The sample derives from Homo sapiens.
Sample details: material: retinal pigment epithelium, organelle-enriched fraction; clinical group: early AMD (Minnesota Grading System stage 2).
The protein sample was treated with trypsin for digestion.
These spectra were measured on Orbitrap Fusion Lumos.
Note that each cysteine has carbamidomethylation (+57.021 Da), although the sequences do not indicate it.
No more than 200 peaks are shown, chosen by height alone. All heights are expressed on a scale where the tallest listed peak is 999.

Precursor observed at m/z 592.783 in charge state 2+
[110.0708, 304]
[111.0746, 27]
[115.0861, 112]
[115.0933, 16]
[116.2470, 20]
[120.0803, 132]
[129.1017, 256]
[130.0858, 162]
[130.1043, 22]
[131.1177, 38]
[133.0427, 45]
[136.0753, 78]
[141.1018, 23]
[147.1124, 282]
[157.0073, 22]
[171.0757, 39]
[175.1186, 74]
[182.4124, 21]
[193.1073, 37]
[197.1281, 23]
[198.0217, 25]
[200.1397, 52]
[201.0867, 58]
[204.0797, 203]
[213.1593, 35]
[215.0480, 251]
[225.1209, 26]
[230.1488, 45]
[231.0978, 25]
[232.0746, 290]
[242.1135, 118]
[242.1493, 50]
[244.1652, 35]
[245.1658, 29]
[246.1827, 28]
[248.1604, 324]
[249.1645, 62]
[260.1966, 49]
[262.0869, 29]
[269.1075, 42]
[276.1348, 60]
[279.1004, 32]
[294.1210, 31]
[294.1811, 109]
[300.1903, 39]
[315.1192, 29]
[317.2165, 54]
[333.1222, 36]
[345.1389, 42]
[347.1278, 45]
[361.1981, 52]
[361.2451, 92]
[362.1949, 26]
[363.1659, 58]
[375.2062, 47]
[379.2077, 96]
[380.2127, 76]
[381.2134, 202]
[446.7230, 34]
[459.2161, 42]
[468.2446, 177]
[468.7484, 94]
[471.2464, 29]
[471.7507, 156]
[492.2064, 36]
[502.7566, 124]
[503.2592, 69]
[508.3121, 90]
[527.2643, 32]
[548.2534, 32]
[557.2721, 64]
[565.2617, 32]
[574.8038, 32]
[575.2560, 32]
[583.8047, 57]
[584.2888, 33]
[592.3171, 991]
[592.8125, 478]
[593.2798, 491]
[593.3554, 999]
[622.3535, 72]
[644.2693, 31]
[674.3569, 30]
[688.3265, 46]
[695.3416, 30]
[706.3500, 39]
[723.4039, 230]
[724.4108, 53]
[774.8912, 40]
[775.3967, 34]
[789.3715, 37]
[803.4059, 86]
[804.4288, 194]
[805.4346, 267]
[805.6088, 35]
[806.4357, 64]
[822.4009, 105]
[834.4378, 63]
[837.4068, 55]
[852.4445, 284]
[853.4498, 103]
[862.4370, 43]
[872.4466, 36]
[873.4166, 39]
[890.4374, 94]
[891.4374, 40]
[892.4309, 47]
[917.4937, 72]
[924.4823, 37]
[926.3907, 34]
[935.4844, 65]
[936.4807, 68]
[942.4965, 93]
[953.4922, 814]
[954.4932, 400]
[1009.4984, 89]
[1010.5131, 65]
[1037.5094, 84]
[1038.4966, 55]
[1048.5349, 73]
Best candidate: ACTETNFITK [firm]
Molecular formula: C50H81N13O18S | Calculated mass: 1183.5543 Da | Intensity explained: 36% | Bonds covered: 8 of 9 | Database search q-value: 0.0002 | Protein's organism: Homo sapiens
Interpreted peaks: 147.1124 = y1; 248.1604 = y2; 361.2451 = y3; 508.3121 = y4; 622.3535 = y5; 723.4039 = y6; 852.4445 = y7; 953.4922 = y8; 232.0746 = b2; 333.1222 = b3; 129.1017 = y1-18; 130.0858 = y1-17; 230.1488 = y2-18; 834.4378 = y7-18; 935.4844 = y8-18; 468.2446 = y8-18^2; 204.0797 = a2; 231.0978 = int(TE); 262.0869 = int(CT); 345.1389 = int(ETN); 363.1659 = int(TNF); 492.2064 = int(ETNF); 120.0803 = imm. F; 133.0427 = imm. C(cam); 130.1043 = y1-18+i; 249.1645 = y2+i; 468.7484 = y8-18^2+i; 724.4108 = y6+i; 853.4498 = y7+i; 936.4807 = y8-18+i; 954.4932 = y8+i